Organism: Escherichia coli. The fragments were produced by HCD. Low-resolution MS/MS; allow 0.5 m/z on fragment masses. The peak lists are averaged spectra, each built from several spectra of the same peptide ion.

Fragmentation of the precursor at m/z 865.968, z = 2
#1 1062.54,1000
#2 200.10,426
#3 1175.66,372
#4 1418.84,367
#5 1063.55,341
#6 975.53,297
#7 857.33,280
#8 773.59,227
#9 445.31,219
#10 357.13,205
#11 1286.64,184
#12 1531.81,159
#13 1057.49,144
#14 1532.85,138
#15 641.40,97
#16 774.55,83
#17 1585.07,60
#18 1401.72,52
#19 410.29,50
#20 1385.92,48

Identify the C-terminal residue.
Lysine, K.

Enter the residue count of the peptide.
It contains 16 residues.

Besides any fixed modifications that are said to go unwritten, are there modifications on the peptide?
The answer is no.

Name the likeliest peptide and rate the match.
AKIDQLSSDVQTLNAK
Confidence: 99%

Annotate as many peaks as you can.
b2 at 200.10; b4-H2O at 410.29; y4 at 445.31; a6 at 641.40; y7 at 773.59; y7 isotope at 774.55; parent-H2O 2+ at 857.33; y9 at 975.53; b10 at 1057.49; y10 at 1062.54; y10 isotope at 1063.55; y11 at 1175.66; b12 at 1286.64; y13-NH3 at 1401.72; y13 at 1418.84; y14 at 1531.81; y14 isotope at 1532.85; b15 at 1585.07

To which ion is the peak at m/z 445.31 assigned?
At m/z 445.31 the ion is y4, which denotes the last 4 residues (LNAK), charge 1+.

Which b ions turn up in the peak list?
b2, b10, b12 and b15.

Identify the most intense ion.
What appears at m/z 1062.54 is y10, namely the last 10 residues (SSDVQTLNAK), charge 1+.